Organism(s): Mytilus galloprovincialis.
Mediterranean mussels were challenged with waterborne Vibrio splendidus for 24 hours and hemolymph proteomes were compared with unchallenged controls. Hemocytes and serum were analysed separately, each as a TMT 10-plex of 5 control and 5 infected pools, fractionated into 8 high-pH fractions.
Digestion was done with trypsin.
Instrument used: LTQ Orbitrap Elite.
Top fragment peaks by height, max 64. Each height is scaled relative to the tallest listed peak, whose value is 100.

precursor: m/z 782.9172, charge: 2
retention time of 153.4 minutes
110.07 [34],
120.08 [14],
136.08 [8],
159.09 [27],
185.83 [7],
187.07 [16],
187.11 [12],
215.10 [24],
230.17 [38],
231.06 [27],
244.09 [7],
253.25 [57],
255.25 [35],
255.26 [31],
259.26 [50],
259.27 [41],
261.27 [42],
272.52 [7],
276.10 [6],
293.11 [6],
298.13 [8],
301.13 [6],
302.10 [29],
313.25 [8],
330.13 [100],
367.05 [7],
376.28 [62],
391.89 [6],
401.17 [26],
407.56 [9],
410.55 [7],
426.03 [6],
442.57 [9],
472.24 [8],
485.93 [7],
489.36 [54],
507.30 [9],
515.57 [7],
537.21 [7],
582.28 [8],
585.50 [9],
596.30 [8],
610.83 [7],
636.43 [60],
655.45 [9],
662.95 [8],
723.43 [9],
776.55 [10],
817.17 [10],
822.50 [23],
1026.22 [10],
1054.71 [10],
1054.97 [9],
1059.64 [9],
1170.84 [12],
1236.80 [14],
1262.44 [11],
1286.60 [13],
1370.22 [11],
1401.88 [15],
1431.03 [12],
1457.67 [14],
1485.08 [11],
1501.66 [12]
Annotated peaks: [(376.28, "y1+ +K(tmt)"), (489.36, "y2+ +L"), (636.43, "y3+ +F"), (822.50, "y4+ +W"), (215.10, "b2+ +VD"), (330.13, "b3+ +D"), (401.17, "b4+ +A"), (187.11, "a2+"), (302.10, "DDA internal"), (120.08, "imm F"), (159.09, "imm W"), (230.17, "tag ion")]
Assignment: VDDAVENWFLK(tmt) 99%
Mods: a TMT 6/10/11-plex tag on K11
Molecular formula: C70[13C]4H110N15[15N]O21
Calculated monoisotopic mass: 1563.8136 Da
Intensity explained: 39%
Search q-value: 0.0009
From protein: C-type lectin domain-containing protein (MGAL_10B010837, A0A8B6FQV4)
Location: 257-267
Protein's organism: Mytilus galloprovincialis